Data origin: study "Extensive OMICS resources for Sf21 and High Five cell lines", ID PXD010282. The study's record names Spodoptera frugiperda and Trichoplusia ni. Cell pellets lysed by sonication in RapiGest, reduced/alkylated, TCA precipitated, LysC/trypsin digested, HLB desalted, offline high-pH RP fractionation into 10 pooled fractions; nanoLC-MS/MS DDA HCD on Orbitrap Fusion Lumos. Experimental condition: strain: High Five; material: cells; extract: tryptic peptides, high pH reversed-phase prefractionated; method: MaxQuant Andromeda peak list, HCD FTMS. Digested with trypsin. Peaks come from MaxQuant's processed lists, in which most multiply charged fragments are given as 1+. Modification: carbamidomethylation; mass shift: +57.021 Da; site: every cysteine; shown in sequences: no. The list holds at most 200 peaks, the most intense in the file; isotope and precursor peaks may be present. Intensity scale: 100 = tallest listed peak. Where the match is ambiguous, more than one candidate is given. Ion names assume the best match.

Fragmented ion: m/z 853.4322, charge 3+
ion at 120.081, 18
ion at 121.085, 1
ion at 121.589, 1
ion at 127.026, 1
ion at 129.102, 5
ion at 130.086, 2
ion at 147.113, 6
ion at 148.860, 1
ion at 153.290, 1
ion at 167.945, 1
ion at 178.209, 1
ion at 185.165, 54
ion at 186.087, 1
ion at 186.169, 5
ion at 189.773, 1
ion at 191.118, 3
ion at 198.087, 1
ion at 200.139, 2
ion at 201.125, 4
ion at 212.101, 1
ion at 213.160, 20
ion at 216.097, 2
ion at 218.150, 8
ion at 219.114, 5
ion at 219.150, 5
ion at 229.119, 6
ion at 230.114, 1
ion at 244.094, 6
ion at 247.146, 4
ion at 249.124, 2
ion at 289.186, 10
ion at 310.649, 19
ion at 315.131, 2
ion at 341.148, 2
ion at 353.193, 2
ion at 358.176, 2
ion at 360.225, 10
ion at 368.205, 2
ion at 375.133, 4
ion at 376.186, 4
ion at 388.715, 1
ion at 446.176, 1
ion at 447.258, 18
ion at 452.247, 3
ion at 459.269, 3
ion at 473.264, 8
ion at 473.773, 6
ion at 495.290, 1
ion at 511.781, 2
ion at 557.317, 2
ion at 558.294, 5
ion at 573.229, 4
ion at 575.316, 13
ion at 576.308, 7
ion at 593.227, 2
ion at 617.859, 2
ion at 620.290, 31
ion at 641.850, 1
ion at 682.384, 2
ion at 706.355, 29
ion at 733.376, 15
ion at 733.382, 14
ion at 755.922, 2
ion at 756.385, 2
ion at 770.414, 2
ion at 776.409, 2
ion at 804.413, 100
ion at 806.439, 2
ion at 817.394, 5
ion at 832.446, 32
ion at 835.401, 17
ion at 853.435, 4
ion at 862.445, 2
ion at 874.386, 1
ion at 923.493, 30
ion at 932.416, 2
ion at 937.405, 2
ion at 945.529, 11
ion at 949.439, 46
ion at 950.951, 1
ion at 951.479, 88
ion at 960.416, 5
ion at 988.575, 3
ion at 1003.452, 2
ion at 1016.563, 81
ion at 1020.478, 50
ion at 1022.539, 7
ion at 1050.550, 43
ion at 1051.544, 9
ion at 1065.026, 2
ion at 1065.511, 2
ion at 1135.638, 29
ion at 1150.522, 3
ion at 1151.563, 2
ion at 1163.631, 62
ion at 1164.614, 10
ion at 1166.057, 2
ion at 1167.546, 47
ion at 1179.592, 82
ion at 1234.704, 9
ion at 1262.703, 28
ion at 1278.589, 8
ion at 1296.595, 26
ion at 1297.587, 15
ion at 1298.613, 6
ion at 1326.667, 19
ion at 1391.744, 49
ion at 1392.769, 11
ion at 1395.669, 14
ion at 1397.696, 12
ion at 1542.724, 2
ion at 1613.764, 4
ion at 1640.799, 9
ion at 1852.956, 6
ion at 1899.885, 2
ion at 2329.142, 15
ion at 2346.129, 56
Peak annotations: 147.113: y1 +K | 218.150: y2 +A | 289.186: y3 +A | 360.225: y4 +A | 447.258: y5 +S | 575.316: y6 +Q | 706.355: y7 +M | 835.401: y8 +E | 949.439: y9 +N | 1020.478: y10 +A | 1167.546: y11 +F | 1296.595: y12 +E | 1395.669: y13 +V | 1542.724: y14 +F | 1613.764: y15 +A | 2346.129: y21 | 213.160: b2 +LV | 832.446: b7 | 945.529: b8 +I | 473.264: b8++ | 1016.563: b9 +A | 1163.631: b10 +F | 1262.703: b11 +V | 1391.744: b12 +E | 862.445: b15++ +FAN | 1852.956: b16 +E | 129.102: y1-H2O | 130.086: y1-NH3 | 200.139: y2-H2O | 201.125: y2-NH3 | 558.294: y6-NH3 | 817.394: y8-H2O | 932.416: y9-NH3 | 1003.452: y10-NH3 | 1150.522: y11-NH3 | 1278.589: y12-H2O | 185.165: a2 | 988.575: a9 | 1135.638: a10 | 1234.704: a11 | 853.435: prec+++ | 186.087: internal-AN | 191.118: internal-AF-CO | 198.087: internal-QS-H2O | 212.101: internal-PN | 216.097: internal-QS | 219.114: internal-AF | 219.150: internal-FV-CO | 229.119: internal-DI | 230.114: internal-SAA | 244.094: internal-NE | 247.146: internal-FV | 315.131: internal-ANE | 358.176: internal-FVE-H2O | 368.205: internal-PNR | 375.133: internal-NEM | 376.186: internal-FVE | 620.290: internal-PNRHD | 733.376: internal-PNRHDI | 120.081: immonium F | 121.085: immonium F isotope | 186.169: a2 isotope
Call: LVPNRHDIAFVEFANEMQSAAAK, probability 0.99
Modifications: none
Formula: C113H176N32O34S
Monoisotopic mass: 2557.2747 Da
Mass error: +0.0 ppm
Bonds covered: 17 of 22
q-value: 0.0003
Measured neutral mass: 2557.275 Da
Stretches of unproven order: L1-V2, P3-D7